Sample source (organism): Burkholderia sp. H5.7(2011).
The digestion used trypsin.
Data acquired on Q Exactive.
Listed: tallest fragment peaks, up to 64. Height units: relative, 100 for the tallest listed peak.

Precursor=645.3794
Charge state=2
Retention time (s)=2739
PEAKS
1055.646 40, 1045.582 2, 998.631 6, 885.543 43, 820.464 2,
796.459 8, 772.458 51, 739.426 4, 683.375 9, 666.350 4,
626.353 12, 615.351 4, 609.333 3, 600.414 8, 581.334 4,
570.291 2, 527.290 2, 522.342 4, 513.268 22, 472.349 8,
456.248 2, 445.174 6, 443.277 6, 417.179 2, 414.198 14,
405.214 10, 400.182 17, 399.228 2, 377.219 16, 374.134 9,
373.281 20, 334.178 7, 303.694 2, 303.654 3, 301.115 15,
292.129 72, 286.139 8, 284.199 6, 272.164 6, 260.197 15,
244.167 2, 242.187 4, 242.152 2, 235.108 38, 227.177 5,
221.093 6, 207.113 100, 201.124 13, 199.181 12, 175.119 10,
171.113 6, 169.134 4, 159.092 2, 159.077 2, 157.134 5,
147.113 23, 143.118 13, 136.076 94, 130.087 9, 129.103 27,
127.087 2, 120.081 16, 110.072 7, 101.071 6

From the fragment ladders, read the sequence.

Given a precursor m/z of 645.3794 and a charge of 2+, the neutral mass equals 1288.744 Da.

The y ions, taken from the C-terminus, build up from water plus a proton (19.018):
y1 147.113: +128.095 = K
y2 260.197: +113.084 = L/I
y3 373.281: +113.084 = L/I
y4 472.349: +99.068 = V
y5 600.414: +128.065 = Q
y6 772.458: +172.044 = D(+57.02)
y7 885.543: +113.085 = L/I
y8 998.631: +113.088 = L/I
y9 1055.646: +57.015 = G
Difference between MH+ and the last y ion: 234.11 = a gap (could be A + Y, or F + S, or H + P, in either order)

The b series goes from the N-terminus, and its starting value is a proton (1.007):
b2 235.108: +234.101 = a gap (could be A + Y, or F + S, or H + P, in either order)
b3 292.129: +57.021 = G
b4 405.214: +113.085 = L/I

These singly charged ions give only part of the sequence: [234.101 Da]GLLD[+57.0215]QVLLK. L is written for L/I.

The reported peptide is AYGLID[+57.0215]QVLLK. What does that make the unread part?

Gap 234.101 -> AY (234.100)
The whole peptide comes to 1288.739 Da, against 1288.744 measured.

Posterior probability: 0.90
Interpreted peaks:
147.113 y1
260.197 y2
373.281 y3
472.349 y4
600.414 y5
772.458 y6
885.543 y7
443.277 y7^2+
998.631 y8
1055.646 y9
235.108 b2
292.129 b3
405.214 b4
129.103 y1-18
130.087 y1-17
242.187 y2-18
207.113 a2
377.219 a4
143.118 GL-28 internal
171.113 GL internal
199.181 LI-28 internal
221.093 YG internal
227.177 LI internal
284.199 GLI internal
286.139 ID[+57.0215] internal
301.115 D[+57.0215]Q internal
334.178 YGL internal
400.182 D[+57.0215]QV internal
414.198 ID[+57.0215]Q internal
456.248 GLID[+57.0215] internal
513.268 ID[+57.0215]QV internal
101.071 Q immonium
136.076 Y immonium